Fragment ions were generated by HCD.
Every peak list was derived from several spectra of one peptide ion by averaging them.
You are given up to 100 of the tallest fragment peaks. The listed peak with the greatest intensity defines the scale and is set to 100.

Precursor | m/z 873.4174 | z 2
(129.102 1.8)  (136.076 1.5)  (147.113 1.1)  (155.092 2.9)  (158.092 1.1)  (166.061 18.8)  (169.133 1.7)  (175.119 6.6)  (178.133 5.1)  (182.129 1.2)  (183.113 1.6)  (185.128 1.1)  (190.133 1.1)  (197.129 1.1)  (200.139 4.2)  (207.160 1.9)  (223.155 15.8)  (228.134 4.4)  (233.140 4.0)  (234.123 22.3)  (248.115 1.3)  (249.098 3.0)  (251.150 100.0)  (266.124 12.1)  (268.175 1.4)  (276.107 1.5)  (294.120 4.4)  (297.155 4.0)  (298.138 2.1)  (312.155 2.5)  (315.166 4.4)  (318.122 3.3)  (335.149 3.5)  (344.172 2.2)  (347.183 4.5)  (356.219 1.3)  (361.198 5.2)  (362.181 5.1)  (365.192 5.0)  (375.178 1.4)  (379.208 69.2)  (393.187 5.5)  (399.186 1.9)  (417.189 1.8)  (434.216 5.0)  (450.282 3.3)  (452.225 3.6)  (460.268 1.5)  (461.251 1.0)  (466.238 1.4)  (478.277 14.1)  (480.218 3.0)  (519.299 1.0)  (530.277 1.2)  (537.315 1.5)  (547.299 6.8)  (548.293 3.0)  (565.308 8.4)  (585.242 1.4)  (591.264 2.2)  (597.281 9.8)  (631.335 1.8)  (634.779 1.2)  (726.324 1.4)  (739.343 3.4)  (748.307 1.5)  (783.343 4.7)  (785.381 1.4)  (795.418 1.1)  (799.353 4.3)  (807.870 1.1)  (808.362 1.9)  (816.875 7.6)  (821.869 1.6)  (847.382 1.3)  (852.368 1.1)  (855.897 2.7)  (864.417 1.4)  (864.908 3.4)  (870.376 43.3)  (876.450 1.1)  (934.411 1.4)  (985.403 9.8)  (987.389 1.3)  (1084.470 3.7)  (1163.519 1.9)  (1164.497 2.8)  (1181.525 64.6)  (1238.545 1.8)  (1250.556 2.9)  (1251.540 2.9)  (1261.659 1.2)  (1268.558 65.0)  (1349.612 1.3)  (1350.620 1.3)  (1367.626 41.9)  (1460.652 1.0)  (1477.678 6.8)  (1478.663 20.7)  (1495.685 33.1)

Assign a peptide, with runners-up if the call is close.
LHQVSPVDSGEYVC(cam)R, 0.99

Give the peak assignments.
136.076 [imm(Y)], 158.092 [y1-NH3], 169.133 [internal PV-CO], 175.119 [y1], 197.129 [internal PV], 200.139 [internal QV-CO], 223.155 [a2], 228.134 [internal QV], 233.140 [b2-H2O], 251.150 [b2], 266.124 [internal HQ], 297.155 [internal QVS-H2O], 312.155 [internal PVD], 315.166 [internal QVS], 318.122 [y2-NH3], 335.149 [y2], 361.198 [b3-H2O], 362.181 [b3-NH3], 365.192 [internal HQV], 379.208 [b3], 399.186 [internal SPVD], 417.189 [y3-NH3], 434.216 [y3], 450.282 [a4], 452.225 [internal HQVS], 460.268 [b4-H2O], 461.251 [b4-NH3], 478.277 [b4], 537.315 [a5], 547.299 [b5-H2O], 548.293 [b5-H2O iso1], 565.308 [b5], 585.242 [internal PVDSGE], 591.264 [y10++], 597.281 [y4], 634.779 [y11++], 726.324 [y5], 739.343 [y13-H2O++], 783.343 [y6], 807.870 [y14-H2O++], 808.362 [y14-NH3++], 816.875 [y14++], 852.368 [y7-H2O], 864.417 [p-H2O++], 864.908 [p-NH3++], 870.376 [y7], 876.450 [b8], 985.403 [y8], 1084.470 [y9], 1163.519 [y10-H2O], 1164.497 [y10-NH3], 1181.525 [y10], 1250.556 [y11-H2O], 1251.540 [y11-NH3], 1268.558 [y11], 1349.612 [y12-H2O], 1350.620 [y12-H2O iso1], 1367.626 [y12], 1477.678 [y13-H2O], 1478.663 [y13-NH3], 1495.685 [y13]